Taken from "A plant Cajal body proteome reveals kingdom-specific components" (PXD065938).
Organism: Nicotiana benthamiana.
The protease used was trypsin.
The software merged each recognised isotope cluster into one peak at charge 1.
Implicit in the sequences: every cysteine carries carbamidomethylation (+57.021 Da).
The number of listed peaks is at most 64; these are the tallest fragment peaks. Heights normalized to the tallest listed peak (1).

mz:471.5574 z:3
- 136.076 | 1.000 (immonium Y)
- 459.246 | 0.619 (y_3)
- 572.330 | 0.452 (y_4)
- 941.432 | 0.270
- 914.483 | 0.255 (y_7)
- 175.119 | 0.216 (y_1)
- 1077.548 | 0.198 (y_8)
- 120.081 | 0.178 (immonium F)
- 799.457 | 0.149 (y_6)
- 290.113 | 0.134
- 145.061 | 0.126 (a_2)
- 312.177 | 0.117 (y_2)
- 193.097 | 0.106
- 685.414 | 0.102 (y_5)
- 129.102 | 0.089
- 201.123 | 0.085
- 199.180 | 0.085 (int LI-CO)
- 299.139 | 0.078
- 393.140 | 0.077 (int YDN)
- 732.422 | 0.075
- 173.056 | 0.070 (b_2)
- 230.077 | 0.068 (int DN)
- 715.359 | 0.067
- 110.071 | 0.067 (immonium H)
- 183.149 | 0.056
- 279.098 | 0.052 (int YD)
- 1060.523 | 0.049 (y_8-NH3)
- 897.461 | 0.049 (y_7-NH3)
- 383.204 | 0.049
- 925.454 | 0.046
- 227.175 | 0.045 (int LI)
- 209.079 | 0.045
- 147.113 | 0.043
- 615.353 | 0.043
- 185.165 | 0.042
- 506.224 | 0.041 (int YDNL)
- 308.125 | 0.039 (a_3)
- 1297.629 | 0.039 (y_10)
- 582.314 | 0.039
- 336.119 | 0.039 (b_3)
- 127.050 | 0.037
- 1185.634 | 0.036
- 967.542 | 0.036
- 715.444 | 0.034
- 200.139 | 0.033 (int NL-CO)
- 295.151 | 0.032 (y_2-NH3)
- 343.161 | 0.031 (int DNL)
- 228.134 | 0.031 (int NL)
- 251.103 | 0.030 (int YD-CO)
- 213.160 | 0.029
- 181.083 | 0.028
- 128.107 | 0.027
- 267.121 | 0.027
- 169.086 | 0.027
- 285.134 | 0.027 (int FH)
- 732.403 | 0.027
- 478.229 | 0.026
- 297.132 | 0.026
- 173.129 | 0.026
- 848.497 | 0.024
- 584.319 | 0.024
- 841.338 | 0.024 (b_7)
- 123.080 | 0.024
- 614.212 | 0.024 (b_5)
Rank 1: N[+0.9840]GYYDNLIFHR
Reliability: 0.98
Modifications: deamidation on N1; Calculated monoisotopic mass: 1411.6521 Da; Matched intensity: 72%; Bonds covered: 10 of 10; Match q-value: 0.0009; Precursor neutral mass: 1411.650 Da; Residues the ladder does not order: none